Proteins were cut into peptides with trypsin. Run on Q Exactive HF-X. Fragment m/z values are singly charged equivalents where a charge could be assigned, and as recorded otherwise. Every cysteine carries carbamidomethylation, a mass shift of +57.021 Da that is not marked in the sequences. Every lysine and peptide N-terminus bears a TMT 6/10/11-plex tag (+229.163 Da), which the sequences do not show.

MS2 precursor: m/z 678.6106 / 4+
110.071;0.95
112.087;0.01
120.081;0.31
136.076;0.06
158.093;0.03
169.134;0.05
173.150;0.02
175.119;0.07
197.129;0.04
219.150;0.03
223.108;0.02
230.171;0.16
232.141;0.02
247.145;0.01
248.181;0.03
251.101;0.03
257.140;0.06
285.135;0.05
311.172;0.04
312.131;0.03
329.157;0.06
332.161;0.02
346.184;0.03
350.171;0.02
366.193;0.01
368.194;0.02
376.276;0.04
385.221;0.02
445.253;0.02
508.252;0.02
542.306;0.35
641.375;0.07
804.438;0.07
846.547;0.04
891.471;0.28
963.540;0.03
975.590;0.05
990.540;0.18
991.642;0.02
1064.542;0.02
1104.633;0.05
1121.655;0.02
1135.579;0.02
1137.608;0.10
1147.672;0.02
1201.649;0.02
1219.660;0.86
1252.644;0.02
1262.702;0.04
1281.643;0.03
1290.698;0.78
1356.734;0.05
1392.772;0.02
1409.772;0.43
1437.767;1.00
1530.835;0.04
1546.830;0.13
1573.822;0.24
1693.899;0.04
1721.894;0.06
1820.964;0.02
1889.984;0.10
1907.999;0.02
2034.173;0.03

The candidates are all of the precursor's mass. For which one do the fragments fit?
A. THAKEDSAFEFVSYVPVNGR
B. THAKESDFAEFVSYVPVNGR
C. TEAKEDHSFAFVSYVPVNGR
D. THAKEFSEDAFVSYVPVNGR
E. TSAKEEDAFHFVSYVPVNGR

TSAKEEDAFHFVSYVPVNGR (E). b and y ions matched in the spectrum: 13 for A, 13 for B, 14 for C, 13 for D and 19 for E.

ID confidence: 0.99
Peak identities: 110.071 (imm. H), 112.087 (imm. R-17), 120.081 (imm. F), 136.076 (imm. Y), 158.093 (y1-17), 169.134 (internal VP-28), 175.119 (y1), 197.129 (internal VP), 219.150 (internal FV-28), 223.108 (internal SY-28), 230.171 (whole tag), 232.141 (y2), 247.145 (internal FV), 251.101 (internal SY), 257.140 (internal FH-28), 285.135 (internal FH), 311.172 (internal PVN), 329.157 (y3-17), 332.161 (internal VSY-18), 346.184 (y3), 350.171 (internal VSY), 368.194 (internal PVNG), 445.253 (y4), 542.306 (y5), 641.375 (y6), 804.438 (y7), 846.547 (b4), 891.471 (y8), 975.590 (b5), 990.540 (y9), 1104.633 (b6), 1137.608 (y10), 1201.649 (b7-18), 1219.660 (b7), 1262.702 (a8), 1290.698 (b8), 1409.772 (a9), 1437.767 (b9), 1693.899 (a11), 1721.894 (b11), 1820.964 (b12), 1889.984 (b13-18), 1907.999 (b13)